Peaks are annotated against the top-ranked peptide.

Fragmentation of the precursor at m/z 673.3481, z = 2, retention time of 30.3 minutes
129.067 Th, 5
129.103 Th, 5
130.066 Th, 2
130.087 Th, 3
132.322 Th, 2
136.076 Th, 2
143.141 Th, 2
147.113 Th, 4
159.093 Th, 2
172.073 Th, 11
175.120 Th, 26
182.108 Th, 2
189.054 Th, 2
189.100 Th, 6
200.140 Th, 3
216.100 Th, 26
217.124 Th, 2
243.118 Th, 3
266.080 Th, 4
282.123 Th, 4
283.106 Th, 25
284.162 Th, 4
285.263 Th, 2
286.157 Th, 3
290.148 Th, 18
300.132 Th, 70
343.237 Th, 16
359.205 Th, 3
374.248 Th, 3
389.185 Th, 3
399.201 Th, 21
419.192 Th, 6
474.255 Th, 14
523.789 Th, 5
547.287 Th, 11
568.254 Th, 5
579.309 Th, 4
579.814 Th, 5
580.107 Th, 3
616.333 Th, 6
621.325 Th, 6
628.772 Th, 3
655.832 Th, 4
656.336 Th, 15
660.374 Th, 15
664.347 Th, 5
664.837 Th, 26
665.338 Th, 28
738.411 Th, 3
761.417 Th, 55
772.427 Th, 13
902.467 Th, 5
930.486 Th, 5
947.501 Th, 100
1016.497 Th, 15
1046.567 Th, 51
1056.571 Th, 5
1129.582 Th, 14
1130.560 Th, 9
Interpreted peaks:
W immonium: 159.09
b2+: 172.07
y1+: 175.12
b3-H2O+: 282.12
b3-NH3+: 283.11
int(VW): 286.16
y2+: 290.15
b3+: 300.13
int(TLK): 343.24
b4+: 399.20
y3+: 419.19
y7++: 474.26
y8++: 523.79
y4+: 547.29
b5-NH3+: 568.25
y9-NH3++: 579.31
y9-NH3++ iso1: 579.81
y10++: 616.33
y5+: 660.37
precursor-H2O++: 664.35
precursor-NH3++: 664.84
precursor-NH3++ iso1: 665.34
y6+: 761.42
y7+: 947.50
y8+: 1046.57
Possible sequences:
  NGQVWTLKEDR: 0.99
Modifications: none
Chemical formula: C58H92N18O19
Theoretical neutral mass: 1344.6786 Da
Explained intensity: 74%
Species: Homo sapiens

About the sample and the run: Taxon: Homo sapiens. MS/MS fragmentation: HCD.